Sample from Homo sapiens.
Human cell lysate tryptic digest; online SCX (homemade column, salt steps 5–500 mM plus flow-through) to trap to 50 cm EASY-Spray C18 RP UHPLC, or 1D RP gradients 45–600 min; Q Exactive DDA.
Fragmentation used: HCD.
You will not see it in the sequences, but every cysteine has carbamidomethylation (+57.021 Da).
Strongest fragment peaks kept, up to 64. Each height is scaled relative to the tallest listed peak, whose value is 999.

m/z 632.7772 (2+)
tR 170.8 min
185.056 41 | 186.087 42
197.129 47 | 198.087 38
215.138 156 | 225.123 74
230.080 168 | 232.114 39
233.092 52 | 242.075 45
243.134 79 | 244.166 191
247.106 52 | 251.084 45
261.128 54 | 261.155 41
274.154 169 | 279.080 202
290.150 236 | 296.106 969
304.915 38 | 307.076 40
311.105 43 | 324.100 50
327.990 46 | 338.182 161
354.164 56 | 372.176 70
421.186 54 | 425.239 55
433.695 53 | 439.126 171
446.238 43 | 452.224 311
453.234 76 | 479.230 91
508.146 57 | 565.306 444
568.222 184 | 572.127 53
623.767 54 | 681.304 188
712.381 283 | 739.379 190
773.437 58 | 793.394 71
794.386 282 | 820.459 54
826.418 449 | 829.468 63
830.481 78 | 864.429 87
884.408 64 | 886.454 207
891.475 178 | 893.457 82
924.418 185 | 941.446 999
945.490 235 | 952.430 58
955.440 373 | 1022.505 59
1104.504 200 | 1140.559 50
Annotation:
y2: 338.182
y3: 452.224
y4: 565.306
y5: 712.381
y6: 826.418
y7: 941.446
y8: 1104.504
b2: 324.100
b3: 439.126
y7-NH3: 924.418
a2: 296.106
precursor-H2O^2: 623.767
Plausible peptides:
1) CYDNFINYR [0.99]
Theoretical neutral mass: 1263.5343 Da | Precursor mass error: +4.4 ppm | Bonds covered: 7 of 8 | Species: Homo sapiens | Neutral mass: 1263.540 Da | Order taken from the database: Y8-R9